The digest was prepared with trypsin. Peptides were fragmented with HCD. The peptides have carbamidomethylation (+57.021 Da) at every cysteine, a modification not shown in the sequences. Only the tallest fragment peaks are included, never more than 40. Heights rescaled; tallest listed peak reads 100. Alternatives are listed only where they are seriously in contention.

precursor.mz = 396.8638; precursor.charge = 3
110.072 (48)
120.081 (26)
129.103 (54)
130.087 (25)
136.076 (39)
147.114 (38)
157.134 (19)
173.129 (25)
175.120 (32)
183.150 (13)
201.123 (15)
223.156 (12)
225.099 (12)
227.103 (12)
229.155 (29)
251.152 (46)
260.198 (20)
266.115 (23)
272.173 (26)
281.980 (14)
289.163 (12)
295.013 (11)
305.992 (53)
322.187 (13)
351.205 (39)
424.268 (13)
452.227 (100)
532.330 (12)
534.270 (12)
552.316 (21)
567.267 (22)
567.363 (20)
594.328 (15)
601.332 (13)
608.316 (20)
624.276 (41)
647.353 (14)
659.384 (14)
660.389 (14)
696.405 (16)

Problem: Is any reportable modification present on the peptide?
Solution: None.

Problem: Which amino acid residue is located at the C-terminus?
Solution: The residue is arginine (R).

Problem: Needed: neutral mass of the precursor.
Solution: (m/z − 1.00728) × 3 = 1187.570 Da.

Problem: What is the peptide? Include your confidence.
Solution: HSLNIGDYNR
Est. probability: 99%

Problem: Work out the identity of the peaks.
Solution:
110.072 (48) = H immonium
120.081 (26) = unknown
129.103 (54) = unknown
130.087 (25) = unknown
136.076 (39) = Y immonium
147.114 (38) = unknown
157.134 (19) = unknown
173.129 (25) = unknown
175.120 (32) = y1
183.150 (13) = unknown
201.123 (15) = unknown
223.156 (12) = unknown
225.099 (12) = b2
227.103 (12) = unknown
229.155 (29) = unknown
251.152 (46) = unknown
260.198 (20) = unknown
266.115 (23) = unknown
272.173 (26) = unknown
281.980 (14) = unknown
289.163 (12) = y2
295.013 (11) = unknown
305.992 (53) = unknown
322.187 (13) = unknown
351.205 (39) = unknown
424.268 (13) = unknown
452.227 (100) = b4
532.330 (12) = unknown
534.270 (12) = unknown
552.316 (21) = unknown
567.267 (22) = unknown
567.363 (20) = unknown
594.328 (15) = unknown
601.332 (13) = unknown
608.316 (20) = unknown
624.276 (41) = y5
647.353 (14) = unknown
659.384 (14) = unknown
660.389 (14) = unknown
696.405 (16) = unknown

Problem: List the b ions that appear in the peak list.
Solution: b2 and b4.

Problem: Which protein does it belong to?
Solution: Trinucleotide repeat-containing gene 6A protein (TNRC6A, Q8NDV7), residues 1244 to 1253.

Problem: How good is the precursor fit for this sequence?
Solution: The theoretical m/z is 396.8634, which gives an error of +1.0 ppm.